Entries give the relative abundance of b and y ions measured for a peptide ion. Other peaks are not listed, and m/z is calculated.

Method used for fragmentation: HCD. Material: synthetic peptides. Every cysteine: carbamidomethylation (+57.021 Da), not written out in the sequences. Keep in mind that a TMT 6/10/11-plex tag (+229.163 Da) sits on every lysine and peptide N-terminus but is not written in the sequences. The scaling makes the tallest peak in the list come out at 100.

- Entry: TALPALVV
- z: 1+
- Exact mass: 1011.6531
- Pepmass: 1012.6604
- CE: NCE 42
|peak_mz|intensity (%)|Ion|
|:---|:---|:---|
|217.155|1.0|y2|
|330.239|7.0|y3|
|331.218|62.0|b1|
|401.276|5.0|y4|
|402.255|100.0|b2|
|515.339|36.0|b3|
|612.392|4.0|b4|
|683.429|9.0|b5|
|796.513|1.0|b6|

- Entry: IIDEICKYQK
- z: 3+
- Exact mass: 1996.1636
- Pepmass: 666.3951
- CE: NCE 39
|peak_mz|intensity (%)|Ion|
|:---|:---|:---|
|343.254|100.0|b1|
|376.276|54.0|y1|
|456.338|27.0|b2|
|504.334|33.0|y2|
|512.831|12.0|y4++|
|571.365|78.0|b3|
|592.847|20.0|y5++|
|649.389|23.0|y6++|
|665.894|20.0|b7++|
|667.398|40.0|y3|
|700.408|35.0|b4|
|713.910|45.0|y7++|
|747.426|11.0|b8++|
|771.424|21.0|y8++|
|811.455|11.0|b9++|
|813.492|14.0|b5|
|827.966|34.0|y9++|
|973.523|6.0|b6|
|1024.656|3.0|y4|
|1184.686|5.0|y5|

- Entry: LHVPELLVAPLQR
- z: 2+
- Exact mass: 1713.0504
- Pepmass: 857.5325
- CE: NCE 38
|peak_mz|intensity (%)|Ion|
|:---|:---|:---|
|175.119|16.0|y1|
|303.178|2.0|y2|
|343.254|55.0|b1|
|459.784|10.0|b6++|
|480.313|100.0|b2|
|513.314|12.0|y4|
|516.326|8.0|b7++|
|565.860|2.0|b8++|
|568.345|2.0|y10++|
|579.382|44.0|b3|
|584.352|9.0|y5|
|683.420|5.0|y6|
|796.504|5.0|y7|
|805.477|3.0|b5|
|909.588|11.0|y8|
|918.561|4.0|b6|
|1031.645|5.0|b7|
|1038.631|2.0|y9|
|1130.714|3.0|b8|
|1135.683|85.0|y10|
|1201.751|2.0|b9|
|1234.752|14.0|y11|
|1371.811|14.0|y12|

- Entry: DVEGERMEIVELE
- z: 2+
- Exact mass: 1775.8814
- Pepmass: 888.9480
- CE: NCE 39
|peak_mz|intensity (%)|Ion|
|:---|:---|:---|
|148.060|21.0|y1|
|261.145|12.0|y2|
|345.197|100.0|b1|
|444.266|19.0|b2|
|458.240|17.0|b6++|
|523.761|8.0|b7++|
|573.308|15.0|b3|
|574.287|52.0|y9++|
|588.282|70.0|b8++|
|630.330|6.0|b4|
|644.824|24.0|b9++|
|694.358|22.0|b10++|
|758.879|47.0|b11++|
|759.372|45.0|b5|
|815.421|8.0|b12++|
|1018.524|11.0|y8|
|1147.566|6.0|y9|
|1175.556|11.0|b8|
|1204.588|13.0|y10|
|1432.699|17.0|y12|

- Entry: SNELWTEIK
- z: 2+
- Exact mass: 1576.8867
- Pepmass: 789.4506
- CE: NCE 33
|peak_mz|intensity (%)|Ion|
|:---|:---|:---|
|317.202|26.0|b1|
|376.276|95.0|y1|
|431.245|20.0|b2|
|489.360|62.0|y2|
|560.288|100.0|b3|
|618.402|34.0|y3|
|673.372|83.0|b4|
|719.450|73.0|y4|
|859.451|48.0|b5|
|905.529|62.0|y5|
|960.499|20.0|b6|
|1018.613|28.0|y6|
|1089.541|48.0|b7|
|1147.656|9.0|y7|
|1202.625|24.0|b8|
|1261.699|11.0|y8|

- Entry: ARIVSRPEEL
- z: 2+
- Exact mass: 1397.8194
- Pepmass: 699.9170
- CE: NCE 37
|peak_mz|intensity (%)|Ion|
|:---|:---|:---|
|132.102|9.0|y1|
|261.145|6.0|y2|
|301.207|17.0|b1|
|378.750|4.0|b5++|
|456.801|95.0|b6++|
|457.308|100.0|b2|
|487.240|44.0|y4|
|505.327|10.0|b7++|
|549.817|15.0|y9++|
|569.848|96.0|b8++|
|634.370|81.0|b9++|
|669.461|5.0|b4|
|730.373|6.0|y6|
|756.493|10.0|b5|
|829.441|27.0|y7|
|912.594|11.0|b6|
|942.525|32.0|y8|

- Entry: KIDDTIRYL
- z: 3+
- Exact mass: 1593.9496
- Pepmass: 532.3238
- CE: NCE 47
|peak_mz|intensity (%)|Ion|
|:---|:---|:---|
|132.102|7.0|y1|
|294.218|19.0|b1++|
|295.165|12.0|y2|
|350.760|6.0|b2++|
|408.273|37.0|b3++|
|451.266|9.0|y3|
|465.787|100.0|b4++|
|516.310|25.0|b5++|
|564.350|5.0|y4|
|572.853|6.0|b6++|
|587.428|3.0|b1|
|665.398|20.0|y5|
|780.425|12.0|y6|
|895.452|5.0|y7|
|930.566|3.0|b4|
|1008.536|5.0|y8|
|1031.614|2.0|b5|